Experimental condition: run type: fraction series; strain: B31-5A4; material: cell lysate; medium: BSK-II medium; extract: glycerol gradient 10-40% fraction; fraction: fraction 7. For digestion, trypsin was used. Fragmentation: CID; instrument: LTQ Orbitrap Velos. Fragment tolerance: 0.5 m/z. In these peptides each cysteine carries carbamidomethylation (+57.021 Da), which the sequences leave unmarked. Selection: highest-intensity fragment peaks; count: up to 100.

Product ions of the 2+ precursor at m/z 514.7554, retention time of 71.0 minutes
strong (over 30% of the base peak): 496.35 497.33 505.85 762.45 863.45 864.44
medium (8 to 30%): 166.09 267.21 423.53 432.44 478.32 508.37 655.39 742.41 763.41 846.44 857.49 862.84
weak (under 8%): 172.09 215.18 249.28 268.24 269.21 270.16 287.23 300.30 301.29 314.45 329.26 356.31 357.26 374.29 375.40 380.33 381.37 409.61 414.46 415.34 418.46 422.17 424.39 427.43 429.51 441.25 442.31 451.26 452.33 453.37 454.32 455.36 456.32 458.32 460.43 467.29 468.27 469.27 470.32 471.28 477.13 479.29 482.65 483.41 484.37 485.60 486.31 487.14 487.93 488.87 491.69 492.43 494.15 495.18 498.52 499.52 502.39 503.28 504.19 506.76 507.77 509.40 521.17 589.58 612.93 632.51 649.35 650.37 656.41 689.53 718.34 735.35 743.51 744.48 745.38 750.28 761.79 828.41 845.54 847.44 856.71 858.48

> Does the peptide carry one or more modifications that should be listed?
The answer is no.

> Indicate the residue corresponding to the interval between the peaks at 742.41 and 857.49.
The gap is 115.08, which matches aspartate (D), residue mass 115.03.

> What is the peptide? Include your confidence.
GNDSFKITF, probability 0.99

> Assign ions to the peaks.
  166.09 y1
  267.21 y2
  380.33 y3
  508.37 y4
  655.39 y5
  742.41 y6
  857.49 y7
  172.09 b2
  287.23 b3
  521.17 b5
  649.35 b6
  762.45 b7
  863.45 b8
  432.44 b8²⁺
  270.16 b3-NH3
  503.28 b5-H2O
  745.38 b7-NH3
  845.54 b8-H2O
  846.44 b8-NH3
  505.85 precursor-H2O²⁺
  381.37 y3 M+1
  509.40 y4 M+1
  650.37 b6 M+1
  656.41 y5 M+1
  743.51 y6 M+1
  763.41 b7 M+1
  847.44 b8-NH3 M+1
  858.48 y7 M+1
  864.44 b8 M+1

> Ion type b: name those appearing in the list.
b2, b3, b5, b6, b7 and b8.

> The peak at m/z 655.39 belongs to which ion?
m/z 655.39 is identified as y5, representing the last 5 residues (FKITF), charge 1+.

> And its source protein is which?
Periplasmic serine protease DO (BB_0104, O51131), residues 466 to 474.

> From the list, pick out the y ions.
y1, y2, y3, y4, y5, y6 and y7.